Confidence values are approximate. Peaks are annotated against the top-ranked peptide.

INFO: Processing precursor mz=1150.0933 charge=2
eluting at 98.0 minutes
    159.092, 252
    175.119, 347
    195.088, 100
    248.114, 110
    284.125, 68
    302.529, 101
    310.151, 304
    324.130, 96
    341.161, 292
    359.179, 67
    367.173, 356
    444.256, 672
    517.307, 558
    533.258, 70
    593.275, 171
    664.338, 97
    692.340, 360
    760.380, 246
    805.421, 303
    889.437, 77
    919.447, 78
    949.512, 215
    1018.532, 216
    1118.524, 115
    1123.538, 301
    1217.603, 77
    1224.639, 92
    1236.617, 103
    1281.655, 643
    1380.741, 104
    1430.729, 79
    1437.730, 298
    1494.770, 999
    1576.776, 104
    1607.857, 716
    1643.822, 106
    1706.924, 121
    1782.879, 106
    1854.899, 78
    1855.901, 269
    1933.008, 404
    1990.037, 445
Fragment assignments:
| m/z | ion |
|---|---|
| 175.12 | y1 |
| 195.09 | HG internal |
| 284.13 | GPE internal |
| 310.15 | b3 |
| 367.17 | b4 |
| 517.31 | y5 |
| 593.28 | b6 |
| 664.34 | a7 |
| 692.34 | b7 |
| 805.42 | b8 |
| 949.51 | y9 |
| 1018.53 | b11 |
| 1224.64 | y12 |
| 1281.66 | y13 |
| 1380.74 | y14 |
| 1494.77 | y16 |
| 1607.86 | y17 |
| 1706.92 | y18 |
| 1782.88 | b19 |
| 1933.01 | y20 |
| 1990.04 | y21 |
Peptide: ATHGPEVLGGVGGFAGLFDASALR
Reliability: 0.99
Mods: none; Formula: C103H159N29O31; Theoretical neutral mass: 2298.1757 Da; Explained intensity: 65%; Protein match: Phosphoribosylformylglycinamidine cyclo-ligase (purM, A0AAJ6APH3); Measured neutral mass: 2298.172 Da; Residues whose order the peaks leave open: A1-H3, P5-E6, G13-A15, G16-D19, A20-L23

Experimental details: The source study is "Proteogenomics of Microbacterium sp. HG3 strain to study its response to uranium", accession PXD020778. Source organism: Microbacterium sp. Conditions of this sample: strain: HG3. For digestion, trypsin was used. Note that the instrument was Q Exactive HF.